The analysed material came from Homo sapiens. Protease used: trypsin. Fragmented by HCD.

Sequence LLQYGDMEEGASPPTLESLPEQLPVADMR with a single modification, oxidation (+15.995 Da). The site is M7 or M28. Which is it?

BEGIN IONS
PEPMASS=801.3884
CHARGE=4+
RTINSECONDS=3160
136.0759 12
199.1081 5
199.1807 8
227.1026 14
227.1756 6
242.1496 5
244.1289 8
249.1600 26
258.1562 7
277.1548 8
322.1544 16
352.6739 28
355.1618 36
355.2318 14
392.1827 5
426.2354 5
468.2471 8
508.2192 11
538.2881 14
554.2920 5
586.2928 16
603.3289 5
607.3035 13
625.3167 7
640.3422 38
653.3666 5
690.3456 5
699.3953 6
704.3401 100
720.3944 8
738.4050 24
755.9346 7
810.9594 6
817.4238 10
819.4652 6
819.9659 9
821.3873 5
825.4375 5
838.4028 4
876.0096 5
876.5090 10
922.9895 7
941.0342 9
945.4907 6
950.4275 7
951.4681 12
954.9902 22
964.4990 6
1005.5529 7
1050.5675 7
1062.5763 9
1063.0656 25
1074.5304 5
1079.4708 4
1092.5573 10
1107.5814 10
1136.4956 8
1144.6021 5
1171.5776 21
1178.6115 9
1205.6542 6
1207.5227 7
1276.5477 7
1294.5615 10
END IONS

With the modification on M28 there is a fit to y6^2 at 352.6739, y6 at 704.3401 and y17^2 at 954.9902; with it on M7 there is not. The site is M28, that is, LLQYGDMEEGASPPTLESLPEQLPVADM(ox)R.

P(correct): 99%
Peak assignments: 136.08 Y immonium; 199.11 int(PT); 199.18 a2; 227.10 int(PE); 227.18 b2; 242.15 int(LQ); 258.16 y2-64; 322.15 y2; 352.67 y6^2; 355.16 int(PEQ); 355.23 b3; 468.25 int(LPEQ); 508.22 y4; 538.29 int(PPTLE); 554.29 y10-64^2; 586.29 y10^2; 625.32 int(PPTLES); 640.34 y6-64; 690.35 b6; 704.34 y6; 817.42 y7; 821.39 b7; 922.99 y17-64^2; 945.49 y8; 950.43 b8; 954.99 y17^2; 1074.53 y9; 1079.47 b9; 1107.58 y10-64; 1136.50 b10; 1171.58 y10; 1207.52 b11; 1276.55 b12-18; 1294.56 b12